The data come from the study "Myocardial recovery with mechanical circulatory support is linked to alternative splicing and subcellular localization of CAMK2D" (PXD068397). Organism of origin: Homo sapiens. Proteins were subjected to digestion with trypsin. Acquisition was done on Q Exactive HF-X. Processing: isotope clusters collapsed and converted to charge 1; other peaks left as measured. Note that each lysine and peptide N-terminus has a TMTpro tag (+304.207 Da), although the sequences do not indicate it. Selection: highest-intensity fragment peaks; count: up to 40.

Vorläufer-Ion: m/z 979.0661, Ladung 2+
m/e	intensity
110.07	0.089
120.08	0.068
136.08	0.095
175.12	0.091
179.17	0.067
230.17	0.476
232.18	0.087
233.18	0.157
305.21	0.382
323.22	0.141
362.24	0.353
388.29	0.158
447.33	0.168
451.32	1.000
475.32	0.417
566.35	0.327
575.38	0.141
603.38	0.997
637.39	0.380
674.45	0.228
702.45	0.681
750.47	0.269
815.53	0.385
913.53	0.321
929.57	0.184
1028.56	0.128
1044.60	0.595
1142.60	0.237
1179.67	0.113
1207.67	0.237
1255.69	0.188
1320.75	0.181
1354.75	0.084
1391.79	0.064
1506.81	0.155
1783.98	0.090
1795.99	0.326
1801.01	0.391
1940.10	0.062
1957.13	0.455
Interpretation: GLQVLNDYLADK
Match probability: 0.99
Modifications: only the fixed ones; Chemical formula: C76[13C]14H147N17[15N]4O26; Calculated mass: 1956.1177 Da; Bonds covered: 11 of 11; Source protein: Elongation factor 1-beta (EEF1B2, P24534); Position in protein: 11-22; Termini: one end was not made by the enzyme
Interpreted peaks: imm Y 136.08; intact tag 305.21; b1 362.24; a2 447.33; y1 451.32; b2 475.32; y2 566.35; a3 575.38; b3 603.38; y3 637.39; a4 674.45; b4 702.45; y4 750.47; b5 815.53; y5 913.53; b6 929.57; y6 1028.56; b7 1044.60; y7 1142.60; a8 1179.67; b8 1207.67; y8 1255.69; b9 1320.75; y9 1354.75; b10 1391.79; b11 1506.81; prec 1957.13